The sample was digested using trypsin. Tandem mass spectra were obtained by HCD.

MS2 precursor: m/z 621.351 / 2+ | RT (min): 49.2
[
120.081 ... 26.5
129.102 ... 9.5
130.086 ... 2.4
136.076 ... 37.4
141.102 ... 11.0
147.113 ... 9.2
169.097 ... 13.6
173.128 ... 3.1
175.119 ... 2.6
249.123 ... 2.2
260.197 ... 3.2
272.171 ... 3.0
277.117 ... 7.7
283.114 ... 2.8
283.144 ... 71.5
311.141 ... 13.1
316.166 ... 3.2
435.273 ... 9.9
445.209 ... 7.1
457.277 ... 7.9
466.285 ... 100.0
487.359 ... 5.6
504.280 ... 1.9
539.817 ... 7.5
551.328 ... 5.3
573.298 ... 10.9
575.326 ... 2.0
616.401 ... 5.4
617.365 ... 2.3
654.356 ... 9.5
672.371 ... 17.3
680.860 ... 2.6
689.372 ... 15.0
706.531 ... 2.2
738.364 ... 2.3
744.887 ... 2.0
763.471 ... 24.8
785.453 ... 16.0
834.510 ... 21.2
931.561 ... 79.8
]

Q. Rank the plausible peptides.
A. YFPAFEKVLK - 99%

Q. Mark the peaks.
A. y1 = 147.113 | y2 = 260.197 | y4 = 487.359 | y5 = 616.401 | y6 = 763.471 | y7 = 834.510 | y8 = 931.561 | y8^2 = 466.285 | y9^2 = 539.817 | b2 = 311.141 | y1-H2O = 129.102 | y1-NH3 = 130.086 | y8-H2O^2 = 457.277 | a2 = 283.144 | int PA-CO = 141.102 | int PA = 169.097 | int FE-CO = 249.123 | int FE = 277.117 | int FPA = 316.166 | int PAFE = 445.209 | int FEKV = 504.280 | int PAFEKV = 672.371 | imm F = 120.081 | imm Y = 136.076

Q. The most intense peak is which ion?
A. The signal at m/z 466.285 corresponds to y8^2, namely the last 8 residues (PAFEKVLK), charge 2+.

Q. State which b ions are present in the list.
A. b2.